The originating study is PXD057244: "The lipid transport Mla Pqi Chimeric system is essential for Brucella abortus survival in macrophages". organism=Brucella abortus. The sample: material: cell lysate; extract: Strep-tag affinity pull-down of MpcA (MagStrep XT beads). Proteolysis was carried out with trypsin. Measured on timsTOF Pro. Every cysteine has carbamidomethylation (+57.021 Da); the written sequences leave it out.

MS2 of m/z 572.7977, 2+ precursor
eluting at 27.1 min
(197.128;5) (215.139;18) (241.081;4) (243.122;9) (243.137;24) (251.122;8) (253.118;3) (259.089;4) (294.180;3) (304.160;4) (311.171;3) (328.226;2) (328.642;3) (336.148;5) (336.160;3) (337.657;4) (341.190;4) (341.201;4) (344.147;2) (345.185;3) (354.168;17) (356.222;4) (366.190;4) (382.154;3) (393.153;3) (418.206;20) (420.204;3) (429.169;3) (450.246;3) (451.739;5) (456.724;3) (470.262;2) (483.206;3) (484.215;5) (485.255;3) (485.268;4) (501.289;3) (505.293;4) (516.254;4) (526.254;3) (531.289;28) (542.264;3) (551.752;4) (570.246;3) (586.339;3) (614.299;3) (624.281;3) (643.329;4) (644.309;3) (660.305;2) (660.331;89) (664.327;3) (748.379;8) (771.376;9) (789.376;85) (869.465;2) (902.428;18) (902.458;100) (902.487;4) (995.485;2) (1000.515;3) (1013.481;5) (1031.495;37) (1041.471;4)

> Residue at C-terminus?
Arginine, symbol R.

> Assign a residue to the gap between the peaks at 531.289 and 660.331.
Measured gap 129.042 versus residue mass 129.043: a match to glutamate (E).

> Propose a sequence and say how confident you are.
#1 IELEEINER (99%)

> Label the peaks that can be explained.
a2 = 215.14, b2 = 243.14, y2 = 304.16, a3 = 328.23, b3 = 356.22, y3 = 418.21, y7++ = 451.74, b4 = 485.26, y8++ = 516.25, y4 = 531.29, b5 = 614.30, y5 = 660.33, y6-H2O = 771.38, y6 = 789.38, y7 = 902.46, y8-H2O = 1013.48, y8 = 1031.50

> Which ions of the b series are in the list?
b2, b3, b4 and b5.

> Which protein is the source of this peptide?
DNA-directed RNA polymerase subunit beta' (rpoC, Q57CP9), residues 1278 to 1286.